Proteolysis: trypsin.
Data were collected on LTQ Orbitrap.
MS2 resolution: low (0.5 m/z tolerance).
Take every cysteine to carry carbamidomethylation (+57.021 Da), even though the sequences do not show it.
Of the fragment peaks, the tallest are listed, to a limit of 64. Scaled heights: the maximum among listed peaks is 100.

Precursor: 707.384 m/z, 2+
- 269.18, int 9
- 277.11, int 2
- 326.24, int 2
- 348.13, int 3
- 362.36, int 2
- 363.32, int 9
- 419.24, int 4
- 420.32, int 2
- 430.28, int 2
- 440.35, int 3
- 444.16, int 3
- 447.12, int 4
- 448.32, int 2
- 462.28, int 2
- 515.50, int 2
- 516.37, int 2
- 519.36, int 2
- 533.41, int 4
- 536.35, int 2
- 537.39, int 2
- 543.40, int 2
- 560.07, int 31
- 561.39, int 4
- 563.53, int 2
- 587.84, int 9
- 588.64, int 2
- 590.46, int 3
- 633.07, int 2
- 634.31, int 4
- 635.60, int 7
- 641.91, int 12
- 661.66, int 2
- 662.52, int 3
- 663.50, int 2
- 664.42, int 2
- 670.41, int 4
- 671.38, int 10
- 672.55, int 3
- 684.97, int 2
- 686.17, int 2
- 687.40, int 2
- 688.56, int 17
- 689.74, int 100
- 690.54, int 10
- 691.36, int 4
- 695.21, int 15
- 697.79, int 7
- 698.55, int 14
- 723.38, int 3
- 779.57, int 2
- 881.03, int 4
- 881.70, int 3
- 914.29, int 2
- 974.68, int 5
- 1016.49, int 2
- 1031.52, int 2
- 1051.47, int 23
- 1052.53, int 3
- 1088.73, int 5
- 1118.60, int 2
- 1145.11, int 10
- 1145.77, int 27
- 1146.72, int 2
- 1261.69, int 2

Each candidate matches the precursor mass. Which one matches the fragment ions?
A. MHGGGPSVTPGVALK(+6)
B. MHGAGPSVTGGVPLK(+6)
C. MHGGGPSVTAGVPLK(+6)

Answer: C (MHGGGPSVTAGVPLK(+6)). Series b and y, matched ions: 15 for A, 12 for B and 20 for C.

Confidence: high
Fragment ions: b2 (269.18), b3 (326.24), y3 (363.32), b5 (440.35), y4 (462.28), y11^2 (516.37), y6 (590.46), y14^2 (641.91), p-18^2 (698.55), b8 (723.38), y10 (974.68), b12 (1051.47), b12 iso1 (1052.53), y12 (1088.73), y13 (1145.77), y13 iso1 (1146.72), b14 (1261.69)